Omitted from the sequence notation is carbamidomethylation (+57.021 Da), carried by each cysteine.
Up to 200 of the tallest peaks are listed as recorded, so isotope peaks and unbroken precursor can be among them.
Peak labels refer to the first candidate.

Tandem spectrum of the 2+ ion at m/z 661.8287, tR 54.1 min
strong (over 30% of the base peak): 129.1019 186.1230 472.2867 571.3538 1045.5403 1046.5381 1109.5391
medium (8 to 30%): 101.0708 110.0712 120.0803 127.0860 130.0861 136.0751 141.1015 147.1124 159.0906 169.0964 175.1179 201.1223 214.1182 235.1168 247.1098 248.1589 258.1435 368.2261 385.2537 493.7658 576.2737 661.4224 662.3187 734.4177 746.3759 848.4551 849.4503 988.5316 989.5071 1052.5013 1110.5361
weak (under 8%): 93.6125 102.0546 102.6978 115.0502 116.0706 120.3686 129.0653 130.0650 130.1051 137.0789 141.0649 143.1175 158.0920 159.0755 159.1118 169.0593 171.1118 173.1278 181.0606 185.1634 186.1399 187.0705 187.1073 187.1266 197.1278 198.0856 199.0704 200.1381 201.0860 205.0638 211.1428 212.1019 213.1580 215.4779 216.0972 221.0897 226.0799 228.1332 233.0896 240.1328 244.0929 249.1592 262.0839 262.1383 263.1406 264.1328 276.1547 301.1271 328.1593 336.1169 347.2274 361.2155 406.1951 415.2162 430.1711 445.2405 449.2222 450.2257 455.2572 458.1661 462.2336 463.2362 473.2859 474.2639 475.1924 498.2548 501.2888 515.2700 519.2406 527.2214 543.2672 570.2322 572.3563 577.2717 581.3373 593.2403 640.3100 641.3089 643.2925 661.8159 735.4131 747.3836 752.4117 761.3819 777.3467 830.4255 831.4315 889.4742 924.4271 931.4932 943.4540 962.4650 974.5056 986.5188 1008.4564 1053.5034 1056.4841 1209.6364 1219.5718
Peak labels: imm. Y = 136.0751, imm. Y M+1 = 137.0789, y1-NH3 = 158.0920, y1 = 175.1179, a2 = 186.1230, b2 = 214.1182, GGM[Oxidation] internal = 262.0839, b4 = 328.1593, y3-NH3 = 368.2261, y3 = 385.2537, y4-NH3 = 455.2572, b5-NH3 = 458.1661, y4 = 472.2867, y4 M+1 = 473.2859, b5 = 475.1924, y8 2+ = 498.2548, y5 = 571.3538, y5 M+1 = 572.3563, y6 = 734.4177, y7-NH3 = 831.4315, y7 = 848.4551, y8-CH4SO = 931.4932, y10-CH4SO = 1045.5403, y10-CH4SO M+1 = 1046.5381, y10 = 1109.5391, y10 M+1 = 1110.5361
Ranking:
- NVGGM[Oxidation]NYVSPIR | 99%
Modified residues: oxidation on M5 | Formula: C56H91N17O18S | Taxon: Mytilus edulis

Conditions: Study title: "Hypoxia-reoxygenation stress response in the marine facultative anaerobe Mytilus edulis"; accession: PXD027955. Taxonomy: Mytilus edulis. The protease here was trypsin. The measurements were made on Q Exactive.